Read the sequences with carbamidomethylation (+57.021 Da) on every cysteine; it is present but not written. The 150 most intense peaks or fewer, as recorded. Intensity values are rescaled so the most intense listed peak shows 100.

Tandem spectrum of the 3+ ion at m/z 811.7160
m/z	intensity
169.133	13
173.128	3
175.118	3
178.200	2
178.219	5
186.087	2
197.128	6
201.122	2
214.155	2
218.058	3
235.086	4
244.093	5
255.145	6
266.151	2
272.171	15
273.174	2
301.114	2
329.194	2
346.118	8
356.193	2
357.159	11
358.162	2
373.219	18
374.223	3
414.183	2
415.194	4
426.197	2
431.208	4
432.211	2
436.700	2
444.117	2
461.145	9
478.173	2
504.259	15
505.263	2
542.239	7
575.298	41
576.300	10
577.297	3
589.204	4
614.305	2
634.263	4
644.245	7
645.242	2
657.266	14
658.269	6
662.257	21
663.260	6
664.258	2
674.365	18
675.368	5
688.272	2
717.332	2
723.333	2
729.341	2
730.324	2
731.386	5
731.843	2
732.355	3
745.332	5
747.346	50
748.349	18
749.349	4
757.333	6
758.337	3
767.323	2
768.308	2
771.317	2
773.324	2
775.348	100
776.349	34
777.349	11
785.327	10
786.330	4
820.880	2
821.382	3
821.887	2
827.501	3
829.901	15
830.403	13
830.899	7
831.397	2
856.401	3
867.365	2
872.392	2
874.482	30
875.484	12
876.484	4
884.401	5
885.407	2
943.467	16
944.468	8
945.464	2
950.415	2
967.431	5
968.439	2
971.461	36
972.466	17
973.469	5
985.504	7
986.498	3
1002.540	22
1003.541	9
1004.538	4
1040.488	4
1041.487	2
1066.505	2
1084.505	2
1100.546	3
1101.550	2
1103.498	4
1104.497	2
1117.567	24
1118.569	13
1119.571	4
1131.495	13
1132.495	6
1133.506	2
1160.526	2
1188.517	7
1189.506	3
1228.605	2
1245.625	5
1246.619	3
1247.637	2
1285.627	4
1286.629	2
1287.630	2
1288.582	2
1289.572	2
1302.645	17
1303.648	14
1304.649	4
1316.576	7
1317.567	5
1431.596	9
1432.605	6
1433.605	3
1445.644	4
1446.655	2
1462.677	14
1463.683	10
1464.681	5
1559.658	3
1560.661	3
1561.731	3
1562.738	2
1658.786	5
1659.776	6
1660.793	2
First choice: REECSIPVCGQDQVTVAMTPR [0.99]
PTMs: only the fixed ones | Calculated monoisotopic mass: 2432.1246 Da | Share of listed intensity explained: 88% | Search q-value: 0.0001
Ion assignments:
175.118 → y1+
272.171 → y2+
373.219 → y3+
504.259 → y4+
575.298 → y5+
674.365 → y6+
874.482 → y8+
1002.540 → y9+
1117.567 → y10+
1245.625 → y11+
1302.645 → y12+
1462.677 → y13+
731.843 → y13++
1561.731 → y14+
1658.786 → y15+
829.901 → y15++
415.194 → b3+
662.257 → b5+
775.348 → b6+
872.392 → b7+
436.700 → b7++
971.461 → b8+
1131.495 → b9+
1188.517 → b10+
1316.576 → b11+
1431.596 → b12+
1559.658 → b13+
255.145 → y2-NH3+
356.193 → y3-NH3+
985.504 → y9-NH3+
1100.546 → y10-NH3+
1228.605 → y11-NH3+
614.305 → y11-H2O++
1285.627 → y12-NH3+
1445.644 → y13-NH3+
723.333 → y13-NH3++
821.382 → y15-NH3++
644.245 → b5-H2O+
757.333 → b6-H2O+
634.263 → a5+
747.346 → a6+
943.467 → a8+
1103.498 → a9+
1160.526 → a10+
1288.582 → a11+
169.133 → int PV-CO
173.128 → int SI-CO
186.087 → int GQ
197.128 → int PV
201.122 → int SI
218.058 → int CG
244.093 → int QD
301.114 → int GQD
346.118 → int CGQ
357.159 → int PVC
414.183 → int PVCG
461.145 → int CGQD
542.239 → int PVCGQ
657.266 → int PVCGQD
273.174 → y2+ 13C
358.162 → int PVC 13C
374.223 → y3+ 13C
505.263 → y4+ 13C
576.300 → y5+ 13C
658.269 → int PVCGQD 13C
663.260 → b5+ 13C
664.258 → b5+ 13C2
675.368 → y6+ 13C
748.349 → a6+ 13C
749.349 → a6+ 13C2
758.337 → b6-H2O+ 13C
776.349 → b6+ 13C
777.349 → b6+ 13C2
821.887 → y15-NH3++ 13C
830.403 → y15++ 13C
830.899 → y15++ 13C2
831.397 → y15++ 13C3
875.484 → y8+ 13C
876.484 → y8+ 13C2
944.468 → a8+ 13C
945.464 → a8+ 13C2
972.466 → b8+ 13C
973.469 → b8+ 13C2
1003.541 → y9+ 13C
1004.538 → y9+ 13C2
1101.550 → y10-NH3+ 13C
1104.497 → a9+ 13C
1118.569 → y10+ 13C
1119.571 → y10+ 13C2
1132.495 → b9+ 13C
1133.506 → b9+ 13C2
1246.619 → y11+ 13C
1286.629 → y12-NH3+ 13C
1287.630 → y12-NH3+ 13C2
1303.648 → y12+ 13C
1304.649 → y12+ 13C2
1432.605 → b12+ 13C
1433.605 → b12+ 13C2
1446.655 → y13-NH3+ 13C
1463.683 → y13+ 13C
1464.681 → y13+ 13C2
1560.661 → b13+ 13C
1562.738 → y14+ 13C
1659.776 → y15+ 13C
1660.793 → y15+ 13C2

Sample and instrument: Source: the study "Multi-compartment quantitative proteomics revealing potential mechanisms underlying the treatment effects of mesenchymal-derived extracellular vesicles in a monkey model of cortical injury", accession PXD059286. The sample originates from Macaca mulatta. Conditions of this sample: material: depleted plasma; health: cortical injury of primary motor cortex; time: 14 days after injury (before second infusion). Proteolytic enzyme: trypsin. The spectra come from Orbitrap Fusion Lumos, and fragmentation was by HCD.